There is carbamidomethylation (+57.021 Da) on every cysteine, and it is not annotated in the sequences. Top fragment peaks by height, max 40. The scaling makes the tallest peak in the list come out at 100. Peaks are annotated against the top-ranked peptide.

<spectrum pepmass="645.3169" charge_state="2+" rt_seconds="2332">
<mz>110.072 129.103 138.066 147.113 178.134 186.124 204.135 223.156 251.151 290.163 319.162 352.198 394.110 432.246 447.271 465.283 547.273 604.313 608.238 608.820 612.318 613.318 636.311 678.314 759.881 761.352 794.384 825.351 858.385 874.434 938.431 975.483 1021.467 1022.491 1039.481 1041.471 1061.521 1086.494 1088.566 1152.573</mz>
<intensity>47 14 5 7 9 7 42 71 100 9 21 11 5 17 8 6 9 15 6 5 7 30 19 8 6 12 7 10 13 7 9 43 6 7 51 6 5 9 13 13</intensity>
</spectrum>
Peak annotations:
  147.113 y1
  204.135 y2
  319.162 y3
  432.246 y4
  547.273 y5
  678.314 y6
  825.351 y7
  938.431 y8
  1039.481 y9
  1152.573 y10
  251.151 b2
  352.198 b3
  465.283 b4
  612.318 b5
  858.385 b7
  1086.494 b9
  129.103 y1-H2O
  186.124 y2-H2O
  761.352 y7-CH4SO
  874.434 y8-CH4SO
  975.483 y9-CH4SO
  1021.467 y9-H2O
  1088.566 y10-CH4SO
  447.271 b4-H2O
  794.384 b7-CH4SO
  223.156 a2
  613.318 parent-CH4SO++
  636.311 parent-H2O++
  394.110 int(M[Oxidation]MD)
  110.072 imm. H
Plausible peptides:
1) HLTIM[Oxidation]MDIDGK (confident, 98%)
Molecular formula: C54H92N14O18S2
Precursor mass error: +2.9 ppm
Backbone bonds with an ion: 10 of 10
Taxon: Homo sapiens
Neutral mass: 1288.619 Da

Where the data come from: Sample species: Homo sapiens. Digestion protease: trypsin. Fragmented by HCD.